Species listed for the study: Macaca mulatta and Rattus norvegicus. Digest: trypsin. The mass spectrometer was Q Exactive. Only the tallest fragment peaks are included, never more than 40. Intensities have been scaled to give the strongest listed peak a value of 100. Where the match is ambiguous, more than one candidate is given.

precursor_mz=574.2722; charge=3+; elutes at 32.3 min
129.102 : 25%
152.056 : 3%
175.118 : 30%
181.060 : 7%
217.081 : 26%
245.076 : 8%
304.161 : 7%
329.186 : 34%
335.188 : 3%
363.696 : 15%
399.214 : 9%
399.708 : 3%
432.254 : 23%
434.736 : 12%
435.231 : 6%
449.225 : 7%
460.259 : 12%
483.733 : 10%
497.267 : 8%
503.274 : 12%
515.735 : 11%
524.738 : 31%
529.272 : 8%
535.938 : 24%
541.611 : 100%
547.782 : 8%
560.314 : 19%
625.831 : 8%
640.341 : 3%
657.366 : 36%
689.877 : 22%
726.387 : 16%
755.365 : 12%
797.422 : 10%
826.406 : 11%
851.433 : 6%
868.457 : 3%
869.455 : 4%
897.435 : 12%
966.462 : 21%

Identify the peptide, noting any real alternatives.
DEKRPEAAS(ph)PQKER, probability 0.99

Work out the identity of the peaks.
175.118 [y1 +R], 304.161 [y2 +E], 432.254 [y3 +K], 560.314 [y4 +Q], 657.366 [y5 +P], 329.186 [y5^2+], 245.076 [b2 +DE], 529.272 [b4 +KR], 755.365 [b6 +PE], 826.406 [b7 +A], 897.435 [b8 +A], 449.225 [b8^2+], 640.341 [y5-NH3], 726.387 [y6-H3PO4], 363.696 [y6-H3PO4^2+], 797.422 [y7-H3PO4], 399.214 [y7-H3PO4^2+], 868.457 [y8-H3PO4], 434.736 [y8-H3PO4^2+], 547.782 [y10-H3PO4^2+], 625.831 [y11-H3PO4^2+], 689.877 [y12-H3PO4^2+], 966.462 [b9-H3PO4], 217.081 [a2], 541.611 [p-H3PO4^3+]